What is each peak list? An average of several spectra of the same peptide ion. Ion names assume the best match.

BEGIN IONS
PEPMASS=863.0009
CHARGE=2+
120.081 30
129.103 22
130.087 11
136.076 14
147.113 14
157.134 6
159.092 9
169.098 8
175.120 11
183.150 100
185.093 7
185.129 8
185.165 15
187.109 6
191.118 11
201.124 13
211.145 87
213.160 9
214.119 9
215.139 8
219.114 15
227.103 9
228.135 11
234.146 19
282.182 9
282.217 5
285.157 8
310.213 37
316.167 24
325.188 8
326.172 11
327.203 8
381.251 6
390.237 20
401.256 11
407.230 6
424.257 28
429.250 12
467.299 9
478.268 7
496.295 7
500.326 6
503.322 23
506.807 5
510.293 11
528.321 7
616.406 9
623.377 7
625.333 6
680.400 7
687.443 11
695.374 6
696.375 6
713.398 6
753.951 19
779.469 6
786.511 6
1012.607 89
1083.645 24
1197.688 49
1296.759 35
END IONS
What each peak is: 147.113: y1 | 234.146: y2 | 390.237: y4 | 503.322: y5 | 616.406: y6 | 687.443: y7 | 786.511: y8 | 1012.607: y10 | 506.807: y10(2+) | 1083.645: y11 | 1197.688: y12 | 1296.759: y13 | 753.951: y15(2+) | 219.114: b2 | 316.167: b3 | 429.250: b4 | 528.321: b5 | 713.398: b7 | 129.103: y1-H2O | 130.087: y1-NH3 | 625.333: b6-NH3 | 696.375: b7-NH3 | 191.118: a2 | 401.256: a4 | 500.326: a5 | 157.134: int(AI-CO) | 169.098: int(AP) | 183.150: int(PI-CO) | 185.129: int(AI) | 185.165: int(IV-CO) | 187.109: int(VS) | 211.145: int(PI) | 213.160: int(IV) | 214.119: int(VN) | 227.103: int(PE) | 282.182: int(API) | 285.157: int(VNA) | 310.213: int(PIV) | 326.172: int(PEV) | 327.203: int(IVN) | 381.251: int(APIV) | 424.257: int(PIVN) | 510.293: int(PEVAI) | 623.377: int(PEVAIL) | 120.081: F immonium
Best hit: FAPIVNAPEVAILGVSK (prob. 99%)
Modifications: none | Molecular formula: C81H133N19O22 | Calculated monoisotopic mass: 1723.9873 Da | Protein's organism: Escherichia coli | Order not shown by the fragments: F1-A2, P8-E9, G14-V15

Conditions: The sample was obtained from Escherichia coli. Fragment ions were generated by HCD.